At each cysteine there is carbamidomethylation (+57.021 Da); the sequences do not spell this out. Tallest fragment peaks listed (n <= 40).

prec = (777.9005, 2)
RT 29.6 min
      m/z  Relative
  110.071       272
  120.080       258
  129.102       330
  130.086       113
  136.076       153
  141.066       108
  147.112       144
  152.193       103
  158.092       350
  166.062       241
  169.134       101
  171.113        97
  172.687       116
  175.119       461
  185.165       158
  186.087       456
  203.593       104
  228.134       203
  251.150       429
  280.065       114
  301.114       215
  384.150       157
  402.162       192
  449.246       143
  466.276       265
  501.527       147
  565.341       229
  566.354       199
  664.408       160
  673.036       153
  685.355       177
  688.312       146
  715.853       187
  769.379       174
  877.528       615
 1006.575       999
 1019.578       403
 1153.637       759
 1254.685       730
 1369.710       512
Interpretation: NADTFEVNVVYKR (99%)
Modifications: none
Molecular formula: C69H107N19O22
Theoretical neutral mass: 1553.7838 Da
Precursor error: +1.7 ppm
Bond coverage: 9 of 12
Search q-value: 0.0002
Protein: Ribosome hibernation promoting factor (raiA, B0MGZ9)
Taxon: Anaerostipes caccae
Neutral mass: 1553.786 Da
Peak annotations:
ion	m/z
F immonium	120.080
Y immonium	136.076
a2	158.092
y1	175.119
b2	186.087
b3	301.114
b4-H2O	384.150
b4	402.162
y3-NH3	449.246
y3	466.276
y4	565.341
y5	664.408
y11^2	685.355
precursor-NH3^2	769.379
y7	877.528
y8	1006.575
y9	1153.637
y10	1254.685
y11	1369.710

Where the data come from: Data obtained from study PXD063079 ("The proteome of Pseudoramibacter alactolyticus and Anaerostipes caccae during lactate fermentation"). Species listed for the study: Anaerostipes caccae and Pseudoramibacter alactolyticus. Sample details: material: cells; time: mid-exponential phase. Proteins were digested with trypsin. Tandem mass spectra were obtained on Q Exactive by means of HCD fragmentation.